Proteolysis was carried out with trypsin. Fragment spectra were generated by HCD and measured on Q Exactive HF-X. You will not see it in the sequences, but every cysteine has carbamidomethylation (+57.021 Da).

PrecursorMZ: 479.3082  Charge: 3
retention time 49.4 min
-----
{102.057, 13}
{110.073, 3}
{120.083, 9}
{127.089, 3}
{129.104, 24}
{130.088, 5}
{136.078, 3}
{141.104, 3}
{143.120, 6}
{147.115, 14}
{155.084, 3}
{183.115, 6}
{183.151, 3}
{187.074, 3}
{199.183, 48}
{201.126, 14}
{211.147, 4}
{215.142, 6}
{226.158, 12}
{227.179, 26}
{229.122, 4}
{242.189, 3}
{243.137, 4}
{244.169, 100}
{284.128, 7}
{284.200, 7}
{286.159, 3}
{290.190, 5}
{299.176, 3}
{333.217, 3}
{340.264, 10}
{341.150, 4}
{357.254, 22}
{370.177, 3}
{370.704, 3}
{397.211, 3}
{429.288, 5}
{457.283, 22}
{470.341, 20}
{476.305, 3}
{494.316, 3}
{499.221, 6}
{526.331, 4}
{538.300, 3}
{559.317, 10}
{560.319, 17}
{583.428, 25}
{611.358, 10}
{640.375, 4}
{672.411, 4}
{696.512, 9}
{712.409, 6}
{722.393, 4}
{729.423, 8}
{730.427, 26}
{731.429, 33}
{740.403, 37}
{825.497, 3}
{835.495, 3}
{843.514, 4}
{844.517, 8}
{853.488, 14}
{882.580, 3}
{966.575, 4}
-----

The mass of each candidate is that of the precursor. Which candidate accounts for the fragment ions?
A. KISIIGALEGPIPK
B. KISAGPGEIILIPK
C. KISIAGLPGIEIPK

Best fit: B

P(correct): 0.99
Fragment assignments: imm(E) at 102.057, internal GP-28 at 127.089, y1-18 at 129.104, y1-17 at 130.088, y1 at 147.115, internal GP at 155.084, internal IS-18 at 183.115, internal IP-28 at 183.151, internal GE at 187.074, internal II-28 at 199.183, internal IS at 201.126, internal IP at 211.147, internal EI-28 at 215.142, y2-18 at 226.158, internal II at 227.179, b2 at 242.189, internal EI at 243.137, y2 at 244.169, internal PGE at 284.128, internal IIL at 340.264, internal GPGE at 341.150, y3 at 357.254, b8^2+ at 370.704, internal PGEI at 397.211, a5 at 429.288, b5 at 457.283, y4 at 470.341, y5 at 583.428, b7 at 611.358, y6 at 696.512, a8 at 712.409, b8-18 at 722.393, b8 at 740.403, a9 at 825.497, b9 at 853.488, y8 at 882.580, b10 at 966.575